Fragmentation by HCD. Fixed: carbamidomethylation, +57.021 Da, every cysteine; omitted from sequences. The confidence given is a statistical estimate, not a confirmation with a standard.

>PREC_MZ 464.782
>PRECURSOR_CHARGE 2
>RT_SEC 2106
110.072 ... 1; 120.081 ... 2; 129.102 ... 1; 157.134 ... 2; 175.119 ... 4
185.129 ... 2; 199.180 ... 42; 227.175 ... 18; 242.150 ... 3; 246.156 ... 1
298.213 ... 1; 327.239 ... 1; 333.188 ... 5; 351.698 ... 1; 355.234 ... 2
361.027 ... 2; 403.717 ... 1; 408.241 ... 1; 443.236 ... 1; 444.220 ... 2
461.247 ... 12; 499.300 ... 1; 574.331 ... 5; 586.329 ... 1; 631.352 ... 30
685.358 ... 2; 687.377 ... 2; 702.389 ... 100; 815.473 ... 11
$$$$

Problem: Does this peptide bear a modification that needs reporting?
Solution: No, nothing to report.

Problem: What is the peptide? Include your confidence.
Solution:
#1 LLAGLQSAR [99%]

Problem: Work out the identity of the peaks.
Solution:
157.134 → internal LA-CO
175.119 → y1
185.129 → internal LA
199.180 → a2
227.175 → b2
242.150 → internal LQ
246.156 → y2
298.213 → b3
327.239 → a4
333.188 → y3
351.698 → y7^2
355.234 → b4
408.241 → y8^2
443.236 → y4-H2O
444.220 → y4-NH3
461.247 → y4
574.331 → y5
631.352 → y6
685.358 → y7-NH3
702.389 → y7
815.473 → y8

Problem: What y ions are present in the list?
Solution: y1, y2, y3, y4, y5, y6, y7 and y8.

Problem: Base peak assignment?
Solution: m/z 702.389 is due to y7, that is, the last 7 residues (AGLQSAR), charge 1+.